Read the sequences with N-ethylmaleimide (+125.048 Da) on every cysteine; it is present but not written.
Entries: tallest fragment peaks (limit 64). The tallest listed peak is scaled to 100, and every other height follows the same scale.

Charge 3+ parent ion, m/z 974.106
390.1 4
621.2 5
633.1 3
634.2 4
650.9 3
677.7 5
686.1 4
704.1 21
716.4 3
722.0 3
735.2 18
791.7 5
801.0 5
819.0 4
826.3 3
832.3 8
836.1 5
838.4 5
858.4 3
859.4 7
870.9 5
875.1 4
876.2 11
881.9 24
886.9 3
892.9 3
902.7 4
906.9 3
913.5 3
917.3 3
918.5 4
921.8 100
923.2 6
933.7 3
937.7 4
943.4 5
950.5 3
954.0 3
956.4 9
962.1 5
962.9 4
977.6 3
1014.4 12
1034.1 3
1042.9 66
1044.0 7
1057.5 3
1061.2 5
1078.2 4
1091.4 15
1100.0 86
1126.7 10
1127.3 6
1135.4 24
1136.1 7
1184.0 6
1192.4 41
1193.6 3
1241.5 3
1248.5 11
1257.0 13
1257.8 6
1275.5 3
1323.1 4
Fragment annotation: 704.1 is b6-H2O | 735.2 is y13++ | 876.2 is b8-NH3 or y24-H2O+++ | 921.8 is y16++ | 950.5 is b9 | 1014.4 is y18++ | 1042.9 is y19++ | 1091.4 is y20-H2O++ or y20-NH3++ | 1100.0 is y20++ | 1126.7 is y21-H2O++ | 1135.4 is y21++ | 1192.4 is y22++ | 1241.5 is y11 | 1248.5 is y23-H2O++ or y23-NH3++ | 1257.0 is y23++
Interpretation: EFMENANGGQPYIDISNHEANLEEAK, probability 0.99
PTMs: none | Calculated mass: 2919.2981 Da | Bond coverage: 10 of 25 | Order not fixed by the main ion series: E1-M3, P11-I13, D14-I15, S16-K26

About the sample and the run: Cleavage enzyme: trypsin. The measurements used Orbitrap Fusion Lumos as the mass spectrometer and CID for fragmentation. Fragment masses are of low resolution, good to about 0.5 m/z.